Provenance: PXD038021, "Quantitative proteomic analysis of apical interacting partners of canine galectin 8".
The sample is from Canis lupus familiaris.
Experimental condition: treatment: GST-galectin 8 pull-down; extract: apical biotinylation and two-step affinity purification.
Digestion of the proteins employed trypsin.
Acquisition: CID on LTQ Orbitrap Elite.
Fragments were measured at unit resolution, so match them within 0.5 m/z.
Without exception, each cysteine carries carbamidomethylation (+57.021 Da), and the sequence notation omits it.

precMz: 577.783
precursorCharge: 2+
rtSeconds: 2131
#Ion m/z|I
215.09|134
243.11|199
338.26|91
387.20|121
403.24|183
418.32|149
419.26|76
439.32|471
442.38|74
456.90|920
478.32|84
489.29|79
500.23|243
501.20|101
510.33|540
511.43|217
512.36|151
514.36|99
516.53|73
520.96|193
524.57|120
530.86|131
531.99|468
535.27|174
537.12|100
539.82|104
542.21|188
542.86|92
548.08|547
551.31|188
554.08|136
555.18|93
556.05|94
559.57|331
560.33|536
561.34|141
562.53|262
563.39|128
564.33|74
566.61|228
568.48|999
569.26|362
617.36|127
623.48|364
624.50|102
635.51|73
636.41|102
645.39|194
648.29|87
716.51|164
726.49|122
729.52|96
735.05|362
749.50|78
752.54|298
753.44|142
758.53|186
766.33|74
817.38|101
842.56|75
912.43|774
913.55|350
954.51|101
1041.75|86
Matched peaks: a2 (215.09); b2 (243.11); y2 (338.26); b3 (403.24); y3 (439.32); y7++ (456.90); y4 (510.33); y4 M+1 (511.43); b4-H2O (514.36); precursor-H2O++ (568.48); y5 (623.48); y5 M+1 (624.50); b5 (645.39); b6 (716.51); y6 (752.54); y6 M+1 (753.44); b7 (817.38); y7 (912.43); y7 M+1 (913.55); y8 (1041.75)
Proposed sequence: LECEIATYR - 0.90
PTMs: only the fixed ones | Formula: C49H79N13O17S | Backbone bonds with an ion: 7 of 8 | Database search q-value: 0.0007 | Source protein: Keratin 37 (KRT37, A0A8C0P3R0)